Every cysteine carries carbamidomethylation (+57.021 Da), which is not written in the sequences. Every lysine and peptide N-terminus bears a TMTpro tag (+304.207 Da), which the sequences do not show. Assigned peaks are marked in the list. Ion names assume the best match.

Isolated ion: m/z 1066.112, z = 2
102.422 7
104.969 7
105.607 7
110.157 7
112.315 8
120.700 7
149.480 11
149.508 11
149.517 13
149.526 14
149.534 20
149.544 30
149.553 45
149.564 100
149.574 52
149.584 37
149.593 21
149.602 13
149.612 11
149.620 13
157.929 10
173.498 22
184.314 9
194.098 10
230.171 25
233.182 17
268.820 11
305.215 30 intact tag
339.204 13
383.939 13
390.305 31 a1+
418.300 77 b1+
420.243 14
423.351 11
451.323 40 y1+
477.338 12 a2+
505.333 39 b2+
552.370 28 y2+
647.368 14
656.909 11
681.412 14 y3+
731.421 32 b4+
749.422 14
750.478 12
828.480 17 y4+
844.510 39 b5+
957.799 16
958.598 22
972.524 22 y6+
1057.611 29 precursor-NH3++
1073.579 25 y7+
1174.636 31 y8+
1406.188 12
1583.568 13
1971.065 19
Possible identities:
1. LSPELLTTGSFETK (99%)
Modifications: only the fixed ones
Calculated mass: 2130.2069 Da
Bond coverage: 11 of 13
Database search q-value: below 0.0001
Organism: Mus musculus
Measured neutral mass: 2130.209 Da
Order not shown by the fragments: P3-E4, G9-S10

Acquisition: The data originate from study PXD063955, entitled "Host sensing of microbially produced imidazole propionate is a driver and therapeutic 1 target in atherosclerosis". Species: Mus musculus. Digestion of the proteins employed trypsin. Instrument = Orbitrap Fusion; fragmentation = HCD.